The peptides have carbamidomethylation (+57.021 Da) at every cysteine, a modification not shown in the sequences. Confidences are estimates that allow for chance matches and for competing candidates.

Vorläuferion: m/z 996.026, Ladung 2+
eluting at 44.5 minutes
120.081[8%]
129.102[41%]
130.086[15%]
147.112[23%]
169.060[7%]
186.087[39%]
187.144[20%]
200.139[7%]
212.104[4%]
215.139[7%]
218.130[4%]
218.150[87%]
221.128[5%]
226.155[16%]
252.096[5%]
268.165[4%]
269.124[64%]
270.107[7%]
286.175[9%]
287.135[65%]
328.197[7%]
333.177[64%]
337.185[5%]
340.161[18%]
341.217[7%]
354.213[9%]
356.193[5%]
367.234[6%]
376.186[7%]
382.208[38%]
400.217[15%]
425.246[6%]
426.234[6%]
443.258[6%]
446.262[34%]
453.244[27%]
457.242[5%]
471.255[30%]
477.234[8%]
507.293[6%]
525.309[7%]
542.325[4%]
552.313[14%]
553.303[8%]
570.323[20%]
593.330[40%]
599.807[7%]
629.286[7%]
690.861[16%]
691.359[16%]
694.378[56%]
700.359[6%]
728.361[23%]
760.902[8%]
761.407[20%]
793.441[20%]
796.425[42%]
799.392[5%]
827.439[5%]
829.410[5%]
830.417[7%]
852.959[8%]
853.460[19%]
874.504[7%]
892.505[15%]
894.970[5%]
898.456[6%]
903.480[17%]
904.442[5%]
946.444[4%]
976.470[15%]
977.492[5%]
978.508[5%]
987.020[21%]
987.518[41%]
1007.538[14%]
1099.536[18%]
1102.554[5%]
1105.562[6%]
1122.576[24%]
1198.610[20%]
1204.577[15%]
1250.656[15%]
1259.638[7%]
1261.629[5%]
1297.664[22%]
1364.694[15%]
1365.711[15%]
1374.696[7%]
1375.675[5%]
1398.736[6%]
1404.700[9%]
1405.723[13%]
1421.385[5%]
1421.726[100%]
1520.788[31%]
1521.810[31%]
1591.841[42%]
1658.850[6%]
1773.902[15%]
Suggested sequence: GQTIAVGNKDDVVTFIDAK, secure, 99%
Mods: none | Chemical formula: C87H143N23O30 | Share of listed intensity explained: 79% | Organism: Homo sapiens | Neutral mass: 1990.037 Da | Order not fixed by the main ion series: G1-Q2
Annotated peaks: 120.081 is Imm-F, 129.102 is y1-H2O+, 130.086 is y1-NH3+, 147.112 is y1+, 169.060 is b2-NH3+, 186.087 is b2+, 187.144 is int(TI-CO), 200.139 is y2-H2O+, 215.139 is int(TI), 218.150 is y2+, 268.165 is int(TIA-H2O), 269.124 is b3-H2O+, 270.107 is b3-NH3+, 286.175 is int(TIA), 287.135 is b3+, 333.177 is y3+, 341.217 is int(IAVG), 376.186 is int(FID), 382.208 is b4-H2O+, 400.217 is b4+, 426.234 is b9-H2O++, 443.258 is a5+, 446.262 is y4+, 453.244 is b5-H2O+, 471.255 is b5+, 477.234 is int(TFID), 552.313 is b6-H2O+, 553.303 is b6-NH3+, 570.323 is b6+, 593.330 is y5+, 599.807 is b12++, 690.861 is b14-H2O++, 691.359 is b14-NH3++, 694.378 is y6+, 760.902 is y14++, 793.441 is y7+, 796.425 is y15++, 852.959 is y16++, 874.504 is y8-H2O+, 892.505 is y8+, 894.970 is y17-NH3++, 903.480 is y17++, 987.020 is p-H2O++, 987.518 is p-NH3++, 1007.538 is y9+, 1099.536 is b11+, 1122.576 is y10+, 1198.610 is b12+, 1250.656 is y11+, 1297.664 is b13+, 1364.694 is y12+, 1398.736 is b14+, 1404.700 is y13-NH3+, 1421.726 is y13+, 1520.788 is y14+, 1591.841 is y15+, 1658.850 is b16+, 1773.902 is b17+

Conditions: Species sampled: Homo sapiens. MS/MS fragmentation: HCD.